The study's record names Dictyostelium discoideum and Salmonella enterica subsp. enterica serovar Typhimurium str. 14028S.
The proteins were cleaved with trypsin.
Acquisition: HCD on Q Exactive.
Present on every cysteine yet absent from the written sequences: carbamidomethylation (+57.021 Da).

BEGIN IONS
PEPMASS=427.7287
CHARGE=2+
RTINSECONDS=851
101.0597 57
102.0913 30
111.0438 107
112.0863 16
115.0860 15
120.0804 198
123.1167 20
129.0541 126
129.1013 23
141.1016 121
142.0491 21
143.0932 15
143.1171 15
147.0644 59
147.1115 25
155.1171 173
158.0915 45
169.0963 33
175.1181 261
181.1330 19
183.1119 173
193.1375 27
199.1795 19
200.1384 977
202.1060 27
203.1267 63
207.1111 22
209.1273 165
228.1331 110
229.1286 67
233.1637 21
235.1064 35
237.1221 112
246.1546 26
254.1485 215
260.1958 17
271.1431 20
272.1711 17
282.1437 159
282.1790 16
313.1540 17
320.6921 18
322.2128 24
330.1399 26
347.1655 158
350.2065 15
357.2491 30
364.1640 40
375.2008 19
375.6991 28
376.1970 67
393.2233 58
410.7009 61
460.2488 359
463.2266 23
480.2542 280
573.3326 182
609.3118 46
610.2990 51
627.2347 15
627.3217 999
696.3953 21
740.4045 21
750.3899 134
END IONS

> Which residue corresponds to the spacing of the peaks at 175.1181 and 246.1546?
The gap equals 71.0365 and corresponds to alanine (A), which has a residue mass of 71.0371.

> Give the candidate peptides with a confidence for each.
NIFSFAR (99%)

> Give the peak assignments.
112.0863 R-NH3 immonium | 120.0804 F immonium | 158.0915 y1-NH3 | 175.1181 y1 | 200.1384 a2 | 207.1111 int FS-CO | 228.1331 b2 | 229.1286 y2-NH3 | 235.1064 int FS | 246.1546 y2 | 375.2008 b3 | 376.1970 y3-NH3 | 393.2233 y3 | 463.2266 y4-NH3 | 480.2542 y4 | 610.2990 y5-NH3 | 627.3217 y5 | 740.4045 y6